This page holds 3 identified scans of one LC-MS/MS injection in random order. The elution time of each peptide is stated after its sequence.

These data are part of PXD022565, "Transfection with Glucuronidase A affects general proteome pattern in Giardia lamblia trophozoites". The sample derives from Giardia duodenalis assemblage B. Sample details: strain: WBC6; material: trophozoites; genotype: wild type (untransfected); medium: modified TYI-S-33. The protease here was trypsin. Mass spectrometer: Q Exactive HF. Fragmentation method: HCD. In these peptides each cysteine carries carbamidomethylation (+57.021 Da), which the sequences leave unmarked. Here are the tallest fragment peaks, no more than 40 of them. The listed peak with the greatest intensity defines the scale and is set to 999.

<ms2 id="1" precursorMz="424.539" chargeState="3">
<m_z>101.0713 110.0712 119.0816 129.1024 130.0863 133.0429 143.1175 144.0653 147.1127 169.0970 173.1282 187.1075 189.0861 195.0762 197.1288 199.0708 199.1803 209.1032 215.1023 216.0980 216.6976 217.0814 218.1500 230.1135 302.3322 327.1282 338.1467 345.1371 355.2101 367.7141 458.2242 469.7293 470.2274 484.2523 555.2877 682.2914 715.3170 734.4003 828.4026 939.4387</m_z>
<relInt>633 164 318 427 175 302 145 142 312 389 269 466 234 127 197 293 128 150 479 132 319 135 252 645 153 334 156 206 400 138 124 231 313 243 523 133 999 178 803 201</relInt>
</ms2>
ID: VDTQLCAEHAK 99%
Ion assignments: {"147.11": "y1", "218.15": "y2", "355.21": "y3", "484.25": "y4", "555.29": "y5", "715.32": "y6", "828.40": "y7", "215.10": "b2", "129.10": "y1-H2O", "130.09": "y1-NH3", "939.44": "y8-NH3", "469.73": "y8-H2O(2+)", "187.11": "a2", "189.09": "int DT-CO", "199.07": "int DT-H2O", "209.10": "int HA", "217.08": "int DT", "230.11": "int TQ", "327.13": "int DTQ-H2O", "338.15": "int AEH", "345.14": "int DTQ", "458.22": "int DTQL", "101.07": "immonium Q", "110.07": "immonium H", "133.04": "immonium C(cam)"}
tR = 15.2 min

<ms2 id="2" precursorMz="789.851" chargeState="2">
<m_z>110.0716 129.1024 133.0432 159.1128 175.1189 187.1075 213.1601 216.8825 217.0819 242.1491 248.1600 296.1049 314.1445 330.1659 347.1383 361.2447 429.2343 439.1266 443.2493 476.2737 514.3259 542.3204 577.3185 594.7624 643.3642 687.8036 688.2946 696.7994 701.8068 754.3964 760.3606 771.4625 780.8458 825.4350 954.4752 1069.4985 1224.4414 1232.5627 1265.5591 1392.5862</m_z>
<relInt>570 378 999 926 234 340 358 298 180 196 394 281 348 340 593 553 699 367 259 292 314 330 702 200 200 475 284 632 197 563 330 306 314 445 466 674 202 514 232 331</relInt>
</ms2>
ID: SVCYDEAGNRLHSA 99%
Ion assignments: {"314.14": "y3", "754.40": "y7", "825.44": "y8", "954.48": "y9", "1069.50": "y10", "1232.56": "y11", "1392.59": "y12", "696.80": "y12(2+)", "187.11": "b2", "347.14": "b3", "1265.56": "b11", "701.81": "b12(2+)", "687.80": "y12-H2O(2+)", "688.29": "y12-NH3(2+)", "159.11": "a2", "780.85": "prec-H2O(2+)", "439.13": "int CYD", "110.07": "immonium H", "133.04": "immonium C(cam)"}
tR = 20.8 min

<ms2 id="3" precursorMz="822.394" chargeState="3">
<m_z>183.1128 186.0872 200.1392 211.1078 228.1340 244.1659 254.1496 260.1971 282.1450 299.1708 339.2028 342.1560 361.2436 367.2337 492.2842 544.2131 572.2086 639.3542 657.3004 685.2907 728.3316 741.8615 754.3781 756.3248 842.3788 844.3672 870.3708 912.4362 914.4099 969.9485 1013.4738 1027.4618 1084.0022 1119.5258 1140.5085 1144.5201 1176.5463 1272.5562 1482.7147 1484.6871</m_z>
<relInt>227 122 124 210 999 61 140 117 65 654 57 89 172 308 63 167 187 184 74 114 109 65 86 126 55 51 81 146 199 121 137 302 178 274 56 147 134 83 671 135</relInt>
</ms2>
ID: INALDDFGHPLQMVCDFMTIK 99%
Ion assignments: {"260.20": "y2", "361.24": "y3", "492.28": "y4", "639.35": "y5", "754.38": "y6", "914.41": "y7", "1013.47": "y8", "1144.52": "y9", "1482.71": "y12", "741.86": "y12(2+)", "912.44": "y15(2+)", "969.95": "y16(2+)", "1027.46": "y17(2+)", "1084.00": "y18(2+)", "1119.53": "y19(2+)", "1176.55": "y20(2+)", "228.13": "b2", "299.17": "b3", "211.11": "b2-NH3", "282.15": "b3-NH3", "200.14": "a2", "186.09": "int NA", "339.20": "int PLQ", "342.16": "int FGH"}
tR = 63.5 min